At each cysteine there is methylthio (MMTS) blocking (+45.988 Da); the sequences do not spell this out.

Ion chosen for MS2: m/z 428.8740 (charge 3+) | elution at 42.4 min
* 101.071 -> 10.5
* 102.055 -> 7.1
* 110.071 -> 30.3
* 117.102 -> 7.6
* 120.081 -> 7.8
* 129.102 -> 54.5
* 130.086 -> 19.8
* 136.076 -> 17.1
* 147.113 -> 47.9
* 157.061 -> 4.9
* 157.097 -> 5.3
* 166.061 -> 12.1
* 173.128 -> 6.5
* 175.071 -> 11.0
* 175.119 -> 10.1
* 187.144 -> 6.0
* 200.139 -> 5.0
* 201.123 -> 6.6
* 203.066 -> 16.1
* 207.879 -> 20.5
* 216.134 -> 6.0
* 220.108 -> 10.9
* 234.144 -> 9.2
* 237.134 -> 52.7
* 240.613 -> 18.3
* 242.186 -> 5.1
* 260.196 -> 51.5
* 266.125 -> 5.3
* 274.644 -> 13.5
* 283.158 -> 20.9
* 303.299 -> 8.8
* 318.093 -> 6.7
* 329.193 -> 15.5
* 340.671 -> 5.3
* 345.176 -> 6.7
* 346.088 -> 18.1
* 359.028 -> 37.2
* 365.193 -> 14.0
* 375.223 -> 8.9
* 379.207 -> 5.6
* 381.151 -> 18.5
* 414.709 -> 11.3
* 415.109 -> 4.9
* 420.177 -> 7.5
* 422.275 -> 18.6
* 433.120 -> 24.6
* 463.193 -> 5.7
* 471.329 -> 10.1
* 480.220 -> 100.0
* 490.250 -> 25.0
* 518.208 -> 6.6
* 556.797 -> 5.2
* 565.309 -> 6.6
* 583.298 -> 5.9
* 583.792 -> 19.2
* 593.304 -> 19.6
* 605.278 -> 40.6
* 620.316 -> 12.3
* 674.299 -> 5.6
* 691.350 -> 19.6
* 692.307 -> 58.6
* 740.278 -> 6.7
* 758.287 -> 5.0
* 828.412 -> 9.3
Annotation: 147.113 y(1) | 260.196 y(2) | 375.223 y(3) | 490.250 y(4) | 605.278 y(5) | 692.307 y(6) | 237.134 b(2) | 365.193 b(3) | 480.220 b(4) | 240.613 b(4)²⁺ | 593.304 b(5) | 340.671 b(6)²⁺ | 129.102 y(1)-H2O | 130.086 y(1)-NH3 | 242.186 y(2)-H2O | 674.299 y(6)-H2O | 463.193 b(4)-NH3 | 565.309 a(5) | 173.128 int. LS-CO | 175.071 int. SD-CO | 201.123 int. LS | 203.066 int. SD | 266.125 int. HQ | 318.093 int. SDD | 346.088 int. DDD | 381.151 int. HQD | 433.120 int. SDDD | 101.071 Q immonium | 110.071 H immonium
Leading candidate: VHQDLSDDDIK
Est. probability: 99%
Modified residues: none
Molecular formula: C53H85N15O22
Error: +0.6 ppm
Intensity explained: 65%
Bonds covered: 9 of 10
Organism: Mus musculus

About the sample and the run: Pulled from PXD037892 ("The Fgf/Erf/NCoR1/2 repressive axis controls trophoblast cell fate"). Sampled organism(s): Mus musculus. Peptides were produced with trypsin as the protease. Fragmentation method: HCD.